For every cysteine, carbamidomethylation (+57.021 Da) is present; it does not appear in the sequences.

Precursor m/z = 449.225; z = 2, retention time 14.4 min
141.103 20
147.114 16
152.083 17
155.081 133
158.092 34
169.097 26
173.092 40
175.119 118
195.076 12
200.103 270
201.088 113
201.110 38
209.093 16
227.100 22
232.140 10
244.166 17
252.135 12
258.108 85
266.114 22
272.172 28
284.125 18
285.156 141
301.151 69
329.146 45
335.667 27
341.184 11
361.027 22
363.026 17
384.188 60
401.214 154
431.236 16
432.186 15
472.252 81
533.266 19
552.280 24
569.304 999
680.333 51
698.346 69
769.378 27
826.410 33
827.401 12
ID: AGAEPAPER
Estimated confidence: near certain
Mods: none | Matched intensity: 83% | Residues whose order the peaks leave open: P7-E8
Interpreted peaks: 141.103 int. PA-CO | 158.092 y1-NH3 | 169.097 int. PA | 173.092 int. AE-CO | 175.119 y1 | 200.103 b3 | 201.088 int. AE | 258.108 int. GAE | 285.156 y5^2+ | 301.151 a4 | 329.146 b4 | 384.188 y3-NH3 | 401.214 y3 | 472.252 y4 | 552.280 y5-NH3 | 569.304 y5 | 680.333 y6-H2O | 698.346 y6 | 769.378 y7 | 826.410 y8

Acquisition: organism=Mus musculus. Sample details: genotype: wild type; material: platelet releasate; treatment: thrombin 0.5 U/ml; time: 5 min; sex: male. The enzyme used for digestion was trypsin. Setup: Q Exactive HF, HCD.